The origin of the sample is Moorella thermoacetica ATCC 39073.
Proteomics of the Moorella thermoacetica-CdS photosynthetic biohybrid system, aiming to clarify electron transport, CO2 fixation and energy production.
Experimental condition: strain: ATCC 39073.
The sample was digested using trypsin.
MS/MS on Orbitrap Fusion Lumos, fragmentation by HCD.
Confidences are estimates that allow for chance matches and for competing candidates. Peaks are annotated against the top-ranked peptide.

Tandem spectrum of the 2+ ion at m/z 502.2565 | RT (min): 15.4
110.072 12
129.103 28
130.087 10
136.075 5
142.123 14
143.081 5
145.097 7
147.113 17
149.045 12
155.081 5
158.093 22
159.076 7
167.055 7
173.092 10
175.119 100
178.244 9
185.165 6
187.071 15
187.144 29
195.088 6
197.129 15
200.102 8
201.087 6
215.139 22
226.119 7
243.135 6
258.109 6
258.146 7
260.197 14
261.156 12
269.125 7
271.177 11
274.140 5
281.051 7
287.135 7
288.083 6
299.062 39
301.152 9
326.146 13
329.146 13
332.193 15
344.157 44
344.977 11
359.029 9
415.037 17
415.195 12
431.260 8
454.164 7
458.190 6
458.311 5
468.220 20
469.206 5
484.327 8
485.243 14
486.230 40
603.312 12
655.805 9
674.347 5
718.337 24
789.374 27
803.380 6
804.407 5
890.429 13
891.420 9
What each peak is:
* 147.113 = y1
* 261.156 = y2
* 332.193 = y3
* 431.260 = y4
* 603.312 = y6
* 718.337 = y7
* 789.374 = y8
* 890.429 = y9
* 215.139 = b2
* 129.103 = y1-18
* 130.087 = y1-17
* 197.129 = b2-18
* 187.144 = a2
* 288.083 = internal-N(+0.98)GD
Best candidate: ITAN(+0.98)GDVANK
Assignment confidence: very strong, 99%
Modified residues: deamidation on N4; Formula: C41H70N12O17; Mass error: +0.3 ppm; Backbone bonds with an ion: 8 of 9; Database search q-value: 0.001; Measured neutral mass: 1002.498 Da